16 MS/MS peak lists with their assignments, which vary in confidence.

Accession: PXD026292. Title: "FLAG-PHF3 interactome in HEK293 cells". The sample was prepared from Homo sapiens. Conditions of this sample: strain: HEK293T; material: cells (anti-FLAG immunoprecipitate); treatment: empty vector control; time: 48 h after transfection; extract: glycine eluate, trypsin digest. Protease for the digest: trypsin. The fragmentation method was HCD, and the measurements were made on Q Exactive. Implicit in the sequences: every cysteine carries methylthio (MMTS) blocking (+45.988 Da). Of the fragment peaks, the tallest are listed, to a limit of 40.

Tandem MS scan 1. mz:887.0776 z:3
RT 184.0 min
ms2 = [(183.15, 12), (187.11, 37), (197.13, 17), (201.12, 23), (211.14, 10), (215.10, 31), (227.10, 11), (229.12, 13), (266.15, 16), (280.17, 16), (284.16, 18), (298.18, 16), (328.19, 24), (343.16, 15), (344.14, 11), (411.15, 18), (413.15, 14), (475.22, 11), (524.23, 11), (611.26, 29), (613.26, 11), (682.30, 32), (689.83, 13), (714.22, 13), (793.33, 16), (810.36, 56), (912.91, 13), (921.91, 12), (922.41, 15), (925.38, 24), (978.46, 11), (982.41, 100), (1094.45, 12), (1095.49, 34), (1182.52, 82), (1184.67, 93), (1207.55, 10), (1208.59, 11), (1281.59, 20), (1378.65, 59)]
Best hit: DVVM(+15.99)TQT(+79.97)PLSLPVSLGDQASISCR (about even); alternatively DVVM(+15.99)T(+79.97)QTPLSLPVSLGDQASISCR (less likely); alternatively DVVM(+15.99)TQTPLS(+79.97)LPVSLGDQASISCR (less likely)
The site of the modification is ambiguous.
Ions assigned (top candidate): internal PL-CO at 183.15, a_2 at 187.11, internal PV at 197.13, internal LS at 201.12, internal PL at 211.14, b_2 at 215.10, internal PVS-H2O at 266.15, internal PLS-H2O at 280.17, internal PVS at 284.16, internal PLS at 298.18, y_3 at 411.15, y_4 at 524.23, y_5 at 611.26, y_6 at 682.30, y_13²⁺ at 689.83, y_7-NH3 at 793.33, y_7 at 810.36, y_8 at 925.38, y_9 at 982.41, y_10 at 1095.49, y_11 at 1182.52

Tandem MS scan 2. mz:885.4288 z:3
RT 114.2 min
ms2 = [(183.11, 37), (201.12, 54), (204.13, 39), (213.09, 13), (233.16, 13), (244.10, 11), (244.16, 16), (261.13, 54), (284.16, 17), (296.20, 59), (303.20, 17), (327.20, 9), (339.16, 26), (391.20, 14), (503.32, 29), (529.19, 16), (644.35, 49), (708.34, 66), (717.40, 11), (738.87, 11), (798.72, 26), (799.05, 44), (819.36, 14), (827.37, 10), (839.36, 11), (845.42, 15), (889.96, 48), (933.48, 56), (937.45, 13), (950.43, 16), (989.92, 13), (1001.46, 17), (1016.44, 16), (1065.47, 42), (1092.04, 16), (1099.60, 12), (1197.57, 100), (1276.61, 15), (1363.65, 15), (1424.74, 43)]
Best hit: IM(+15.99)PDSNDSPPAEREPGEVVDSLVGK (highly likely)
Ions assigned: y_2 at 204.13, b_2 at 261.13, y_3 at 303.20, y_5 at 503.32, internal PDSND at 529.19, y_7 at 717.40, y_23³⁺ at 798.72, y_23³⁺ isotope at 799.05, y_17²⁺ at 889.96, y_18²⁺ at 933.48, y_11 at 1099.60, y_23²⁺ at 1197.57

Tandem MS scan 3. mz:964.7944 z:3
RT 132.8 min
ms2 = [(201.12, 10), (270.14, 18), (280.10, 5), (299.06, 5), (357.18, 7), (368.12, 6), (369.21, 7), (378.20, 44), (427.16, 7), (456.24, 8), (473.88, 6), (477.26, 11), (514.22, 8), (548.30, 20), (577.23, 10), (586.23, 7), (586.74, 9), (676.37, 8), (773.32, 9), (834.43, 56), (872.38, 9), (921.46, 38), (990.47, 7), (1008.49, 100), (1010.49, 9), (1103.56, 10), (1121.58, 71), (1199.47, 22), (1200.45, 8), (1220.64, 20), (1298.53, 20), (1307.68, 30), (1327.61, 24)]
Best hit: FCKYEHDDIVSTVSVLSSGTQAVSGSK via the M+2 peak (highly likely)
Ions assigned: internal TV at 201.12, y_4 at 378.20, y_5 at 477.26, y_6 at 548.30, y_7 at 676.37, y_9 at 834.43, y_10 at 921.46, y_11-H2O at 990.47, y_11 at 1008.49, y_21-NH3²⁺ at 1010.49, y_12-H2O at 1103.56, y_12 at 1121.58, y_13 at 1220.64, y_14 at 1307.68

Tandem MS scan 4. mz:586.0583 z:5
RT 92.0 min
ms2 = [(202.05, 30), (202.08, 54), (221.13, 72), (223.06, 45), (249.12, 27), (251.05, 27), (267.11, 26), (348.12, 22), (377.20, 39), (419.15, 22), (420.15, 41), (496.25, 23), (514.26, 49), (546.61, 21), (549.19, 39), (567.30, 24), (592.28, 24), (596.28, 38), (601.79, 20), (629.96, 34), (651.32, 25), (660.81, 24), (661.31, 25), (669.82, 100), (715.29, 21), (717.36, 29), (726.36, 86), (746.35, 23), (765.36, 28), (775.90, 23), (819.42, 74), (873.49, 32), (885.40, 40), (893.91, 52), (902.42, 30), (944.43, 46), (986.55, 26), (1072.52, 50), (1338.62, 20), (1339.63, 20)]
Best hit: SNW(+31.99)EAGNTFTCSVLHEGLHNHHTEK (highly likely)
Ions assigned: b_2 at 202.08, internal TC-CO at 223.06, y_4-NH3²⁺ at 249.12, internal TC at 251.05, internal HE at 267.11, internal W(+31.99)E at 348.12, y_3 at 377.20, b_3 at 420.15, y_4-H2O at 496.25, y_4 at 514.26, y_14³⁺ at 546.61, b_4 at 549.19, y_10-H2O²⁺ at 592.28, y_15³⁺ at 596.28, y_16³⁺ at 629.96, y_5 at 651.32, y_11-H2O²⁺ at 660.81, y_11-NH3²⁺ at 661.31, y_11²⁺ at 669.82, y_12-H2O²⁺ at 717.36, y_12²⁺ at 726.36, y_6 at 765.36, y_13²⁺ at 775.90, y_14²⁺ at 819.42, y_7-NH3 at 885.40, y_15²⁺ at 893.91, y_7 at 902.42, y_16²⁺ at 944.43, y_9 at 1072.52, y_11 at 1338.62, y_11 isotope at 1339.63

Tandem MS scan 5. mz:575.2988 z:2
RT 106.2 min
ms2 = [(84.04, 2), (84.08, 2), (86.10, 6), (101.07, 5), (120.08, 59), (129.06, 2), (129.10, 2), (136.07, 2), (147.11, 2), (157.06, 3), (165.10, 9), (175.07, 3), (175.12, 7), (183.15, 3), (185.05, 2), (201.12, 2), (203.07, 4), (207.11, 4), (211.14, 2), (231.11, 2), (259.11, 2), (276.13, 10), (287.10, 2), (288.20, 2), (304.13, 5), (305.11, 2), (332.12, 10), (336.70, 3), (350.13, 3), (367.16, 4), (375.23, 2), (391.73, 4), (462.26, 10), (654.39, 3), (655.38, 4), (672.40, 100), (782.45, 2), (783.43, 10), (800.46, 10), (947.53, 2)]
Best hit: N(+0.98)SFQPISSLR (almost certain)
Ions assigned: Imm-Q-NH3 at 84.04, Imm-L/I at 86.10, Imm-Q at 101.07, Imm-F at 120.08, a_2 at 175.07, y_1 at 175.12, internal PI-CO at 183.15, b_2-H2O at 185.05, internal IS at 201.12, b_2 at 203.07, internal PI at 211.14, internal FQ at 276.13, y_2 at 288.20, b_3-H2O at 332.12, y_6²⁺ at 336.70, b_3 at 350.13, y_3 at 375.23, y_7-H2O²⁺ at 391.73, y_4 at 462.26, y_6-H2O at 654.39, y_6 at 672.40, y_7-H2O at 782.45, y_7-NH3 at 783.43, y_7 at 800.46, y_8 at 947.53

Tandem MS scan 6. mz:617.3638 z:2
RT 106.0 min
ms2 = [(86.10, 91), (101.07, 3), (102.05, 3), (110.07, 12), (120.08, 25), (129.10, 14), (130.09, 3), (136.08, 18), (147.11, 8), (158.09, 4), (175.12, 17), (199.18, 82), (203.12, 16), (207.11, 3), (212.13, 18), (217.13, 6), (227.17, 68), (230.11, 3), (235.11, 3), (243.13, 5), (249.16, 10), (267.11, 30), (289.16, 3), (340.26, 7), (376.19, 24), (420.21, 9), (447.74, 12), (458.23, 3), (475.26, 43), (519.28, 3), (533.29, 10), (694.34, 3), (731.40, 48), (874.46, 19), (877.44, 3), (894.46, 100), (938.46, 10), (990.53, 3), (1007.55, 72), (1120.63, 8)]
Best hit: LILQP(+15.99)SSKGFK (less likely); alternatively LLLLGKCRSGK (less likely)
Another sequence also explains some of the peaks.
Ions assigned (top candidate): Imm-L/I at 86.10, Imm-Q at 101.07, Imm-F at 120.08, y_1-H2O at 129.10, y_1-NH3 at 130.09, y_1 at 147.11, a_2 at 199.18, b_2 at 227.17, b_3 at 340.26, y_8²⁺ at 447.74, y_8-NH3 at 877.44, y_8 at 894.46, y_9 at 1007.55, y_10 at 1120.63

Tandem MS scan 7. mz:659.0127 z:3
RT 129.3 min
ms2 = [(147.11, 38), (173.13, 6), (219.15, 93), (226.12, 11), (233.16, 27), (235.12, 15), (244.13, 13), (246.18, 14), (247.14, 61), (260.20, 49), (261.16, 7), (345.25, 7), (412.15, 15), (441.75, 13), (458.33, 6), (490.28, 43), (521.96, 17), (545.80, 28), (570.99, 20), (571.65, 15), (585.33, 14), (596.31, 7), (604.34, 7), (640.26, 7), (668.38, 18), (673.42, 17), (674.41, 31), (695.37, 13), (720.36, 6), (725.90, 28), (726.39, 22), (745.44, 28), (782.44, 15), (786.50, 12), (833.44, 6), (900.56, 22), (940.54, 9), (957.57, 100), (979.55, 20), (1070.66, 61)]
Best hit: LCFLDKVEPHATIAEIK via the M+2 peak (almost certain)
Ions assigned: y_1 at 147.11, y_2 at 260.20, y_8²⁺ at 441.75, y_9²⁺ at 490.28, y_14³⁺ at 521.96, y_10-H2O²⁺ at 545.80, y_15³⁺ at 570.99, y_11²⁺ at 604.34, y_12²⁺ at 668.38, y_6 at 674.41, y_13²⁺ at 725.90, y_7 at 745.44, y_14²⁺ at 782.44, y_9 at 979.55

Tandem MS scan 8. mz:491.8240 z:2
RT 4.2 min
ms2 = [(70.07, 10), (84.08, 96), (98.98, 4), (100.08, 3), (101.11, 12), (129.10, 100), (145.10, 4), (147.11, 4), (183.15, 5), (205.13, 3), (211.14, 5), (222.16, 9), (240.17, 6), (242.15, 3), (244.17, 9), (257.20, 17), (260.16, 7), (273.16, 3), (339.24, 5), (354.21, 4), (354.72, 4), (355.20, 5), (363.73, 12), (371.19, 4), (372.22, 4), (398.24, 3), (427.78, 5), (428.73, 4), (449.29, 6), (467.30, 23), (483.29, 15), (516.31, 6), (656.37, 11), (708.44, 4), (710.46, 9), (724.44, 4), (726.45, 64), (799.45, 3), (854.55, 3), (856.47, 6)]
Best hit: KKP(+15.99)LKQPK (about even); alternatively KKPLKQP(+15.99)K (less likely)
The site of the modification is ambiguous.
Ions assigned (top candidate): Imm-P at 70.07, Imm-K-NH3 at 84.08, a_1 at 101.11, y_1-H2O at 129.10, y_1 at 147.11, b_2-NH3 at 240.17, y_4-NH3²⁺ at 242.15, y_2 at 244.17, b_2 at 257.20, y_3-H2O at 354.21, y_3-NH3 at 355.20, y_6²⁺ at 363.73, y_3 at 372.22, y_7²⁺ at 427.78, internal LKQP at 467.30, y_4-NH3 at 483.29, y_6 at 726.45, y_7 at 854.55

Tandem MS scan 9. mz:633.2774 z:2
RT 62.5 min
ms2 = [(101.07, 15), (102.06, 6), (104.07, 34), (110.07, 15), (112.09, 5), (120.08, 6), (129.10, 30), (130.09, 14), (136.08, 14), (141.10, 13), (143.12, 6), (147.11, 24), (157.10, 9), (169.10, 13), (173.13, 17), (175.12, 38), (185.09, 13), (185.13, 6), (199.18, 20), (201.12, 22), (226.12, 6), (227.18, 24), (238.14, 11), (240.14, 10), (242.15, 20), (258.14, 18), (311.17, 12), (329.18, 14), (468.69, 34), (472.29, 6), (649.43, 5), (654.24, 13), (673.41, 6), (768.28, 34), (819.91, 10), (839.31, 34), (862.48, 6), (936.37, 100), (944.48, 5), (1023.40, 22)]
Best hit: AGLSPANCQSDR via the M+1 peak (almost certain)
Ions assigned: a_2 at 101.07, Imm-R-NH3 at 112.09, internal PA-CO at 141.10, internal SP-CO at 157.10, internal PA at 169.10, internal LS-CO at 173.13, y_1 at 175.12, internal SP at 185.09, internal LS at 201.12, internal GLS-H2O at 240.14, b_3 at 242.15, internal GLS at 258.14, b_4-H2O at 311.17, b_4 at 329.18, y_8²⁺ at 468.69, y_5 at 654.24, y_6 at 768.28, y_7 at 839.31, y_8 at 936.37, y_9 at 1023.40

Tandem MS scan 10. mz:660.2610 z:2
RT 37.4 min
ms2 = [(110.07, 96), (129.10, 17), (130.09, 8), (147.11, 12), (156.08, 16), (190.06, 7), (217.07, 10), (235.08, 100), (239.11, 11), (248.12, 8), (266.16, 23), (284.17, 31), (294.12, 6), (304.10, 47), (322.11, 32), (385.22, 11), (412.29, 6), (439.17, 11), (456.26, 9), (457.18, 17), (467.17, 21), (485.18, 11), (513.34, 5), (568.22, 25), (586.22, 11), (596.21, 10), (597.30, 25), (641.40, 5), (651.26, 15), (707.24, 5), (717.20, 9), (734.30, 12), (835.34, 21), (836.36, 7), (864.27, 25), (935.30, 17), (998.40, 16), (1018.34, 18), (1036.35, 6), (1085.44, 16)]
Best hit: HN(-17.03)SYTCEATHK (more likely than not)
Ions assigned: Imm-H at 110.07, y_1-H2O at 129.10, y_1-NH3 at 130.09, y_1 at 147.11, b_2-H2O at 217.07, b_2 at 235.08, internal TH at 239.11, y_2-H2O at 266.16, y_2 at 284.17, a_3 at 294.12, b_3-H2O at 304.10, b_3 at 322.11, y_3 at 385.22, y_4 at 456.26, a_4 at 457.18, b_4-H2O at 467.17, b_4 at 485.18, b_5-H2O at 568.22, b_5 at 586.22, precursor-H2O²⁺ at 651.26, b_6-H2O at 717.20, y_6 at 734.30, y_7 at 835.34, b_7 at 864.27, b_8 at 935.30, y_8 at 998.40, b_9-H2O at 1018.34, b_9 at 1036.35, y_9 at 1085.44

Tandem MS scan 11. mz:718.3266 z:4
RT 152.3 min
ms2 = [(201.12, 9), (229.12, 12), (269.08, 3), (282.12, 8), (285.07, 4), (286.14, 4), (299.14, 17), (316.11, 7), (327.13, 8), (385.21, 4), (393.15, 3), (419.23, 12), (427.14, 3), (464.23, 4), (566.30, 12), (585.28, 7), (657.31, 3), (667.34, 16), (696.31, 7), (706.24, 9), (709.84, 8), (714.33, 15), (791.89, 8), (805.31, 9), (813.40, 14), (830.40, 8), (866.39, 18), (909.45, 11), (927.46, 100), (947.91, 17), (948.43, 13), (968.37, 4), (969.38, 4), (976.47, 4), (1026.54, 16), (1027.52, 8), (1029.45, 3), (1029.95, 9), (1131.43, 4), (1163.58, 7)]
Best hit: VEAEDVGVYYCAN(+0.98)LQELPYTFGGGTK (more likely than not); alternatively VEAEDVGVYYCANLQ(+0.98)ELPYTFGGGTK (less likely)
Ions assigned (top candidate): a_2 at 201.12, b_2 at 229.12, internal YY-CO at 299.14, internal AED at 316.11, internal YY at 327.13, y_5 at 419.23, y_9²⁺ at 464.23, y_6 at 566.30, y_11²⁺ at 585.28, y_7 at 667.34, y_8 at 830.40, y_9-H2O at 909.45, y_9 at 927.46

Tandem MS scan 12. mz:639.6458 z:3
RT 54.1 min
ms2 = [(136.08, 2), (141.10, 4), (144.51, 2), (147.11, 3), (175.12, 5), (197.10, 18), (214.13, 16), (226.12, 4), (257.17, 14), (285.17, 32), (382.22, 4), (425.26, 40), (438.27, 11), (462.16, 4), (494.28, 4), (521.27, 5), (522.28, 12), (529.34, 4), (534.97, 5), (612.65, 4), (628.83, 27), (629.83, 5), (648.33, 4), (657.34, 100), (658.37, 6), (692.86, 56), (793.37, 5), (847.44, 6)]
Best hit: GRAPCAGPSREEELAAVR via the M+2 peak (highly likely)
Ions assigned: y_1 at 175.12, b_2-NH3 at 197.10, b_2 at 214.13, internal AGP at 226.12, a_3 at 257.17, b_3 at 285.17, b_4 at 382.22, y_5 at 529.34, y_11²⁺ at 628.83, y_12-H2O²⁺ at 648.33, y_12²⁺ at 657.34, y_13²⁺ at 692.86

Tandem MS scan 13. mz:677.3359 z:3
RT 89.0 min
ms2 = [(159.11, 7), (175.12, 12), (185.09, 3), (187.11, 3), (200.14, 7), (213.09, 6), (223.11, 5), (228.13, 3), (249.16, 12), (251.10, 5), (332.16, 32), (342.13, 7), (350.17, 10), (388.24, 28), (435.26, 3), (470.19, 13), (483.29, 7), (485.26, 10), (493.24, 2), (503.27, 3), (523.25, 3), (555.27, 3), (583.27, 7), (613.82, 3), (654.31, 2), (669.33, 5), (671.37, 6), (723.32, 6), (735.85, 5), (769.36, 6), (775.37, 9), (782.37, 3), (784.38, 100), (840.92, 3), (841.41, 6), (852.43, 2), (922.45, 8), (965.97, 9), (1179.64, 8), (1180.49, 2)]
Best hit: VSYIPDEQIAQGPEN(+0.98)GRR (almost certain)
Ions assigned: a_2 at 159.11, y_1 at 175.12, internal PD-CO at 185.09, b_2 at 187.11, internal PD at 213.09, internal SY-CO at 223.11, internal SY at 251.10, b_3-H2O at 332.16, internal PDE at 342.13, b_3 at 350.17, y_3 at 388.24, internal PDEQ at 470.19, y_4-H2O at 485.26, y_9²⁺ at 493.24, y_4 at 503.27, internal PDEQI at 583.27, y_11²⁺ at 613.82, y_12-H2O²⁺ at 669.33, y_13²⁺ at 735.85, y_7-NH3 at 769.36, y_14-H2O²⁺ at 775.37, y_14²⁺ at 784.38, y_15²⁺ at 840.92, y_16²⁺ at 922.45, y_17²⁺ at 965.97

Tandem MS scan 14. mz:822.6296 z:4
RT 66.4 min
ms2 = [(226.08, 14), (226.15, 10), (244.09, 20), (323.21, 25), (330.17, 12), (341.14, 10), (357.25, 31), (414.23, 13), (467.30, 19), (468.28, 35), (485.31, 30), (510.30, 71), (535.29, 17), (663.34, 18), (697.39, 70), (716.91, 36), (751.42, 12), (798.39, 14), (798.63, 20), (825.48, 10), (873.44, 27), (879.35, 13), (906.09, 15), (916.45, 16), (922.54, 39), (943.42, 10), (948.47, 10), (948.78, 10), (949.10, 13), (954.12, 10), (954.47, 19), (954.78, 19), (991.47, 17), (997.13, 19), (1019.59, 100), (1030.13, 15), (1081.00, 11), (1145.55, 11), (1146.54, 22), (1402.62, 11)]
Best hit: SLENETLNKEEDCHS(+79.97)PTSKPPKPDQPLK (highly likely)
Ions assigned: internal EN-H2O at 226.08, internal KP at 226.15, internal EN at 244.09, internal KPP at 323.21, b_3 at 330.17, internal PDQ at 341.14, y_3 at 357.25, internal PTSK at 414.23, y_4-H2O at 467.30, y_4-NH3 at 468.28, y_4 at 485.31, y_9²⁺ at 510.30, internal PPKPD at 535.29, internal PPKPDQ at 663.34, y_6 at 697.39, y_13²⁺ at 716.91, y_14-H3PO4²⁺ at 751.42, y_7 at 825.48, b_15-H3PO4²⁺ at 879.35, y_8 at 922.54, y_24³⁺ at 948.78, y_9 at 1019.59, y_19-H3PO4²⁺ at 1081.00, b_12 at 1402.62

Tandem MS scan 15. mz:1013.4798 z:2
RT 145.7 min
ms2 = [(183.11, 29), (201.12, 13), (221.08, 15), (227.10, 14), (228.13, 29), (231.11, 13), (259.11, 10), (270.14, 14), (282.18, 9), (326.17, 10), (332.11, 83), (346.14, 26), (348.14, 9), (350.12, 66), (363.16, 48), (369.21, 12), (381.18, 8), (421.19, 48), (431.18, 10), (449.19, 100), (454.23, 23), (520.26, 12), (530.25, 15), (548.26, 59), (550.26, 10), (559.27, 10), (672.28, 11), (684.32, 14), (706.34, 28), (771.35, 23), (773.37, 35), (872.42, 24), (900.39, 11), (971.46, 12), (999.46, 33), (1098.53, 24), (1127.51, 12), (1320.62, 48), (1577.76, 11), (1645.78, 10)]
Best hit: VTCVVVDISKDDPEVQFS (highly likely)
Ions assigned: b_2-H2O at 183.11, b_2 at 201.12, internal PE at 227.10, internal VQ at 228.13, internal PEV at 326.17, b_3-H2O at 332.11, internal CVV at 348.14, b_3 at 350.12, y_3-H2O at 363.16, y_3 at 381.18, a_4 at 421.19, b_4-H2O at 431.18, b_4 at 449.19, internal PEVQ at 454.23, a_5 at 520.26, b_5-H2O at 530.25, b_5 at 548.26, y_6 at 706.34, b_12 at 1320.62, y_14 at 1577.76, b_15 at 1645.78

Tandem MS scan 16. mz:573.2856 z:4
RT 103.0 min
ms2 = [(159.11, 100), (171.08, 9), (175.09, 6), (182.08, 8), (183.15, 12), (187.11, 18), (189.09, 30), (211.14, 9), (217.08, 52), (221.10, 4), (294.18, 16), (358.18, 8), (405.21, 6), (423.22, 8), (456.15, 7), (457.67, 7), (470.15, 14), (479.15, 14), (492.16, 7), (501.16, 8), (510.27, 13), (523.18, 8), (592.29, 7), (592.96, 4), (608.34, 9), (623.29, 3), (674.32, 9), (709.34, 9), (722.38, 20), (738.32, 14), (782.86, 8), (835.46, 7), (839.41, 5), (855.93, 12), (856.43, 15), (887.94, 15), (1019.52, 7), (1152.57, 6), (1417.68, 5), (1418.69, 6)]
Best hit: SVSELPIM(+15.99)HQDW(+15.99)LNGKEFK (more likely than not)
Ions assigned: a_2 at 159.11, internal LP-CO at 183.15, b_2 at 187.11, internal SE-CO at 189.09, internal LP at 211.14, internal SE at 217.08, y_2 at 294.18, internal PIM(+15.99) at 358.18, y_3-H2O at 405.21, y_3 at 423.22, y_8-H2O²⁺ at 510.27, y_14³⁺ at 592.29, y_5 at 608.34, internal PIM(+15.99)HQ at 623.29, y_11²⁺ at 709.34, y_6 at 722.38, internal PIM(+15.99)HQD at 738.32, y_12²⁺ at 782.86, y_7 at 835.46, y_13²⁺ at 839.41, y_14-CH4SO²⁺ at 855.93, y_14-CH4SO²⁺ isotope at 856.43, y_14²⁺ at 887.94, y_8-H2O at 1019.52, y_9 at 1152.57, y_11 at 1417.68, y_11 isotope at 1418.69